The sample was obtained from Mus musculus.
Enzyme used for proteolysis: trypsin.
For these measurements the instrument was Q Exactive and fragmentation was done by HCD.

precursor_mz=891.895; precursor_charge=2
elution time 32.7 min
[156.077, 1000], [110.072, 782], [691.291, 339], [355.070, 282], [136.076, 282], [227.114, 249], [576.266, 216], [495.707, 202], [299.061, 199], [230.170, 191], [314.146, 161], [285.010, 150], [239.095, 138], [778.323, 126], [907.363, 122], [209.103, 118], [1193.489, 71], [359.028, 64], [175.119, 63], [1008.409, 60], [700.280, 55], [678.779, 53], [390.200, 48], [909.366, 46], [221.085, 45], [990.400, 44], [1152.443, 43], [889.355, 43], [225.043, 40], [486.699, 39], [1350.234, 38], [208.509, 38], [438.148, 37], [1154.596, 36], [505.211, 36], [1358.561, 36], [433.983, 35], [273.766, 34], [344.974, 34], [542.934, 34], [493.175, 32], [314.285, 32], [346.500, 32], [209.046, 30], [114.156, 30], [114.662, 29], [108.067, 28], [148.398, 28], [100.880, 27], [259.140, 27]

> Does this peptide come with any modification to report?
Yes (a TMT 6/10/11-plex tag on the N-terminus and carbamidomethylation on C1).

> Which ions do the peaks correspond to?
156.08 is y1+, 227.11 is y2+, 314.15 is y3+, 390.20 is b1+, 576.27 is b3+, 691.29 is b4+, 778.32 is b5+, 907.36 is b6+, 1008.41 is b7+, 1193.49 is b9+, 209.10 is y2-H2O+, 889.36 is b6-H2O+, 990.40 is b7-H2O+, 110.07 is immonium H, 136.08 is immonium Y, 230.17 is cleaved tag

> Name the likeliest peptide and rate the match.
- (+229.16)-C(+57.02)ADDSETANYISAH [99%]

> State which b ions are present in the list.
b1, b3, b4, b5, b6, b7 and b9.